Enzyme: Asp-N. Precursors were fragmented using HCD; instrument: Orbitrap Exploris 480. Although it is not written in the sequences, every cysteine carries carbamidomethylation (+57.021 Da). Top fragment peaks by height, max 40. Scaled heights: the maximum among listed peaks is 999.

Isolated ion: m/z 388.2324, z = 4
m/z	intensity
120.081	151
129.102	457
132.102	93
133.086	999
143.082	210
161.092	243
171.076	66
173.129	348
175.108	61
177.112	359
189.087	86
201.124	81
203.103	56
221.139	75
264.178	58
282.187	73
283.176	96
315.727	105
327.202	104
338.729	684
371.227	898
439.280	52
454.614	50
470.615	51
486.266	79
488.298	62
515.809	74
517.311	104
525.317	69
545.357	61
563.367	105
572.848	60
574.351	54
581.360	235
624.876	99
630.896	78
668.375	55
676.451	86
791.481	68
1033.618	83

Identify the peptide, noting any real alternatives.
{"STTVKNKDIRKFL": "near certain"}

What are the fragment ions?
  120.08 imm F
  132.10 y1
  161.09 a2
  171.08 b2-H2O
  189.09 b2
  282.19 y4++
  338.73 y5++
  454.61 y11+++
  486.27 int(KNKD)
  488.30 y12+++
  517.31 y8++
  545.36 y4-H2O
  563.37 y4
  572.85 y9-NH3++
  581.36 y9++
  630.90 y10++
  676.45 y5
  791.48 y6
  1033.62 y8

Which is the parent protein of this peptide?
Large ribosomal subunit protein uL6 (LOC113497792, A0A7E5VYY3), residues 162 to 174.